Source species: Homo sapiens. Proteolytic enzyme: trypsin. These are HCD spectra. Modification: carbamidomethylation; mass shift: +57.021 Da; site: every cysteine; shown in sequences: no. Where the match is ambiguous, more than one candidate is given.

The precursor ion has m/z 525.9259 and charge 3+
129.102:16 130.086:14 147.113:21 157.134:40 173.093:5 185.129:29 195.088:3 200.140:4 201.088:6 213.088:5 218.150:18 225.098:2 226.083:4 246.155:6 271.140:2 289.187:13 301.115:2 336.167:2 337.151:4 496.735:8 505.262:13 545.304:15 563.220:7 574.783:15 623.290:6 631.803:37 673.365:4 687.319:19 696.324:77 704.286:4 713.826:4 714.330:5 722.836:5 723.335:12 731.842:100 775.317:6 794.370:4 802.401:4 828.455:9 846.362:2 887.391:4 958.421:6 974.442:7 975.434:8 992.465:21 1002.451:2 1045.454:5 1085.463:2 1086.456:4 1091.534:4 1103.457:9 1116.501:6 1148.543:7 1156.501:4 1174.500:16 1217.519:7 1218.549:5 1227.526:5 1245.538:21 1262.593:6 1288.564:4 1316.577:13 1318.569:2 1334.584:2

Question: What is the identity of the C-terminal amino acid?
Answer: Lysine, i.e. K.

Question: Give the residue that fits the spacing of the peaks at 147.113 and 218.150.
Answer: The interval measures 71.037 and matches alanine (A), residue mass 71.037.

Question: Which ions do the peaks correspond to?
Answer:
y1-H2O 129.102
y1-NH3 130.086
y1 147.113
a2 157.134
int AE-CO 173.093
b2 185.129
y2-H2O 200.140
int AE 201.088
y2 218.150
int NGV 271.140
y3 289.187
int ENG 301.115
y9++ 496.735
y5 505.262
y11++ 574.783
y12-NH3++ 623.290
y12++ 631.803
y13-H2O++ 687.319
y13++ 696.324
y14-H2O++ 722.836
y14-NH3++ 723.335
y14++ 731.842
y9-NH3 975.434
y9 992.465
y10 1091.534
y12 1262.593

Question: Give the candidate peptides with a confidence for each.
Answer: IAENGVSERDSEAAK, probability 99%

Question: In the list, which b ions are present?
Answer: b2.

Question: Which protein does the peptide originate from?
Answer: Histone-lysine N-methyltransferase EHMT1 (EHMT1, Q9H9B1), residues 91 to 105.

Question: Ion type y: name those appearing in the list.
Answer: y1, y2, y3, y5, y9, y10, y11, y12, y13 and y14.